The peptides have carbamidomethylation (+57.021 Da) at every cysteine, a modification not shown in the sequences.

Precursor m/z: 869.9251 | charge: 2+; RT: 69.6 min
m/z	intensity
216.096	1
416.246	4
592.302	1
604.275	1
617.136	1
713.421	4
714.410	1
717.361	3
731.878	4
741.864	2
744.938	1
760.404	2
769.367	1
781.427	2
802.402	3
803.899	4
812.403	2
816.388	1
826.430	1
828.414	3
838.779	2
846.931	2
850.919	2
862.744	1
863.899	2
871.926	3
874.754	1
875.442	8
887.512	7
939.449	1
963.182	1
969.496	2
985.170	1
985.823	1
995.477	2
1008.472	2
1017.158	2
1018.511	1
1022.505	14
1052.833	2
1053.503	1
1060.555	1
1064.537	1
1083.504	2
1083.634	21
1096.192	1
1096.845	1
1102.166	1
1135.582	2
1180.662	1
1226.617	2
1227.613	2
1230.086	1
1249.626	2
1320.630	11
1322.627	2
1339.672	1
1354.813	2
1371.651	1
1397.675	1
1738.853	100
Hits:
1) FDLNNLPFCQITEK	0.60
Precursor neutral mass: 1737.836 Da
Fragment assignments:
| m/z | ion |
|---|---|
| 1022.505 | y8 |
| 1135.582 | y9 |
| 1249.626 | y10 |
| 604.275 | b5 |
| 717.361 | b6 |
| 1738.853 | precursor |

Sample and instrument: In terms of species, the sample is from Cuniculiplasma divulgatum. Recorded for this sample: strain: S5 (JCM 30642T); material: cells; medium: modified DSMZ medium 88. Protease used: trypsin.